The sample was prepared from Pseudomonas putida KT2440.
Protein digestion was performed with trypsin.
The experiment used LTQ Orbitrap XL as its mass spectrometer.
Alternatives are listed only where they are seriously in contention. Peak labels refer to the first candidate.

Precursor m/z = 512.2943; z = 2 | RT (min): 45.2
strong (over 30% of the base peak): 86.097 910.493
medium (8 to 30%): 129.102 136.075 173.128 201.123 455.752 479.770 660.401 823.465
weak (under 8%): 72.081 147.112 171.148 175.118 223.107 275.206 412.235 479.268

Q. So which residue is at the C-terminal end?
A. The residue is lysine (K).

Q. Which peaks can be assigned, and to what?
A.
147.112,y1
275.206,y2
660.401,y6
823.465,y7
412.235,y7^2
910.493,y8
455.752,y8^2
201.123,b2
129.102,y1-18
173.128,a2
86.097,L/I immonium
136.075,Y immonium

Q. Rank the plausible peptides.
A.
  ISYGNTIKK, 0.99

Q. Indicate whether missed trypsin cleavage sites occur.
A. The missed-cleavage count is 1, with no cut after K8.

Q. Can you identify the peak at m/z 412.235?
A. The ion observed at m/z 412.235 is y7^2. It represents the last 7 residues (YGNTIKK), charge 2+.

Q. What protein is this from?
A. ornithine decarboxylase (speC, Q88PI6), residues 96 to 104.